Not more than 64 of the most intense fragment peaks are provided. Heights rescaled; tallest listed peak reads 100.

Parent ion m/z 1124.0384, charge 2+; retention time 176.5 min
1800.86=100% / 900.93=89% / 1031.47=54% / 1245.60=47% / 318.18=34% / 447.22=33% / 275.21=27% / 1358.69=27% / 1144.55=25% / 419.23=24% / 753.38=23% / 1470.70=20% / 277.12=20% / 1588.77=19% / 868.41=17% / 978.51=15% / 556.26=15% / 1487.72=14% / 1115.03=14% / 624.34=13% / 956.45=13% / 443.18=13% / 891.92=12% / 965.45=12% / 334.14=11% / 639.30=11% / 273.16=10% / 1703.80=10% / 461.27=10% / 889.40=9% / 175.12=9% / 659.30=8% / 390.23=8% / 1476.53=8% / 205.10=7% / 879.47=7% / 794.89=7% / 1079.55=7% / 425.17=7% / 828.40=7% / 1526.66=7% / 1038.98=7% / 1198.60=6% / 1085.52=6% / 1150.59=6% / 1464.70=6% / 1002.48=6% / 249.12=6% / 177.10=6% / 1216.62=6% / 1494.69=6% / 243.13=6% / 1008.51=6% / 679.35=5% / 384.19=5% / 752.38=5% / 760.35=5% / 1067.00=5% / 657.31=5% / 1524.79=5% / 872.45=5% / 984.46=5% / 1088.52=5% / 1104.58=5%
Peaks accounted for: 275.21: y2 +KK; 390.23: y3 +D; 461.27: y4 +A; 624.34: y5 +Y; 753.38: y6 +E; 868.41: y7 +D; 1031.47: y8 +Y; 1144.55: y9 +I; 1245.60: y10 +T; 1358.69: y11 +L; 1487.72: y12 +E; 1588.77: y13 +T; 794.89: y13^2; 1703.80: y14 +D; 1800.86: y15 +P; 900.93: y15^2; 965.45: y16^2 +E; 1038.98: y17^2 +F; 318.18: b3 +LGF; 447.22: b4 +E; 659.30: b6 +PD; 760.35: b7 +T; 889.40: b8 +E; 1002.48: b9 +L; 1216.62: b11 +TI; 1494.69: b13 +YD; 1470.70: y12-NH3; 891.92: y15-H2O^2; 956.45: y16-H2O^2; 984.46: b9-H2O; 1085.52: b10-H2O; 1198.60: b11-H2O; 419.23: a4; 1115.03: precursor-H2O^2; 177.10: GF-CO internal; 205.10: GF internal; 243.13: EL internal; 249.12: FE-CO internal; 277.12: FE internal; 334.14: GFE internal; 443.18: EPDT internal; 556.26: PDTEL internal; 657.31: PDTELT internal
Candidate: LGFEPDTELTIYDEYADKK, probability 99%
Formula: C102H151N21O36
Mass error: -0.4 ppm
Explained intensity: 85%
Bonds covered: 16 of 18
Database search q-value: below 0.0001
Taxon: Drosophila melanogaster
Measured neutral mass: 2246.062 Da

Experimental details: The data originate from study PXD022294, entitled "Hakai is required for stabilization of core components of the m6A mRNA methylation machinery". The sample was obtained from Drosophila melanogaster. The sample: strain: S2R+; material: cells; genotype: control knockdown (lacZ dsRNA). Proteolysis: trypsin. MS2 spectra: HCD, acquired on Q Exactive Plus.